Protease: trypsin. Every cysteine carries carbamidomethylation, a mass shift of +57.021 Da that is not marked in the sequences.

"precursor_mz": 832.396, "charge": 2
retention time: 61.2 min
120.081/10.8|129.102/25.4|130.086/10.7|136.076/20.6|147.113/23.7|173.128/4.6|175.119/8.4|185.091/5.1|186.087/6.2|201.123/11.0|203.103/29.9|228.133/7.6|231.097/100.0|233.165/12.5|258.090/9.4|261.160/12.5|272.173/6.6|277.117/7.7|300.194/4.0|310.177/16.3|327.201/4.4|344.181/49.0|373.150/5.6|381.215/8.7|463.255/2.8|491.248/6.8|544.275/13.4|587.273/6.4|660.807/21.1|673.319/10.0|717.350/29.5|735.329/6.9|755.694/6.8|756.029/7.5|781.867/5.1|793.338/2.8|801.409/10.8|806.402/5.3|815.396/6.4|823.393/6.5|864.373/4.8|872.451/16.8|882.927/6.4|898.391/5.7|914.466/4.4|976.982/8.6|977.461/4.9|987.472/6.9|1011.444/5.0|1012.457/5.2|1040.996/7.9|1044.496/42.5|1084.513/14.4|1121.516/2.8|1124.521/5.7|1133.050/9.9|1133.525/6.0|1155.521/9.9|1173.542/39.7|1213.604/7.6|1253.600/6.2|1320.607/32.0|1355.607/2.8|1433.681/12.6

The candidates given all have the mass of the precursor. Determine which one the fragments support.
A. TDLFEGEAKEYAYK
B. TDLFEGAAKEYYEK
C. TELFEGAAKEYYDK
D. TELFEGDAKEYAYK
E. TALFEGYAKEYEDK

Chosen: D (TELFEGDAKEYAYK). Series b and y, matched ions: 8 for A, 2 for B, 13 for C, 19 for D and 3 for E.

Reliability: high, 99%
Matched peaks: 147.113 is y_1, 310.177 is y_2, 381.215 is y_3, 544.275 is y_4, 673.319 is y_5, 801.409 is y_6, 872.451 is y_7, 987.472 is y_8, 1044.496 is y_9, 1173.542 is y_10, 587.273 is y_10^2, 1320.607 is y_11, 660.807 is y_11^2, 1433.681 is y_12, 717.350 is y_12^2, 781.867 is y_13^2, 231.097 is b_2, 344.181 is b_3, 491.248 is b_4, 129.102 is y_1-H2O, 130.086 is y_1-NH3, 1155.521 is y_10-H2O, 203.103 is a_2, 463.255 is a_4, 823.393 is parent-H2O^2, 233.165 is LF-CO internal, 261.160 is LF internal, 277.117 is FE internal, 120.081 is immonium F, 136.076 is immonium Y